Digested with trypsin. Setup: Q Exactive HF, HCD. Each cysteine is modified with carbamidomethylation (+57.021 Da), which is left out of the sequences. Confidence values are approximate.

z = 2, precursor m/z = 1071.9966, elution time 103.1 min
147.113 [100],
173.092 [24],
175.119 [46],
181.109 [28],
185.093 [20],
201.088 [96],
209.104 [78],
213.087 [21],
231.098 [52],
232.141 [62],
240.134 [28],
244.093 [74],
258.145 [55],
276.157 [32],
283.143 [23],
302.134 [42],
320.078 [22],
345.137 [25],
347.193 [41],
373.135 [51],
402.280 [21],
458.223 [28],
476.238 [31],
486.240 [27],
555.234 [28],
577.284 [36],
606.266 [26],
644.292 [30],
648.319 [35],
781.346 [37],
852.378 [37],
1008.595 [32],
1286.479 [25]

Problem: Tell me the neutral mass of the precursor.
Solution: First m/z − 1.00728, then × 2: 2141.979 Da.

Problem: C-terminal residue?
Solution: K, that is, lysine.

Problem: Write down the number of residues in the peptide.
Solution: Residues: 22.

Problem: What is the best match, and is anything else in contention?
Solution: GDAEISAHAETEAAAAATEAEK [0.99]

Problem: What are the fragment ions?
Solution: 147.113 = y1; 201.088 = internal AE; 209.104 = internal AH; 244.093 = b3; 258.145 = y2-H2O; 231.098 = internal ET; 373.135 = b4; 302.134 = internal AET; 347.193 = y3; 852.378 = b9; 781.346 = b8; 577.284 = y5; 648.319 = y6; 276.157 = y2; 476.238 = y4; 644.292 = b7; 555.234 = b6-H2O; 181.109 = internal AH-CO; 458.223 = y4-H2O; 606.266 = b12 2+; 173.092 = internal AT; 213.087 = internal ET-H2O

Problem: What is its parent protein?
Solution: Central pair complex 1 (CPC1, Q6J4H1), residues 1052 to 1073.

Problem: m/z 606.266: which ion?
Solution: The peak at m/z 606.266 comes from b12 2+, that is, the first 12 residues (GDAEISAHAETE), charge 2+.

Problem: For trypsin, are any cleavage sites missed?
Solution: Missed sites: 0.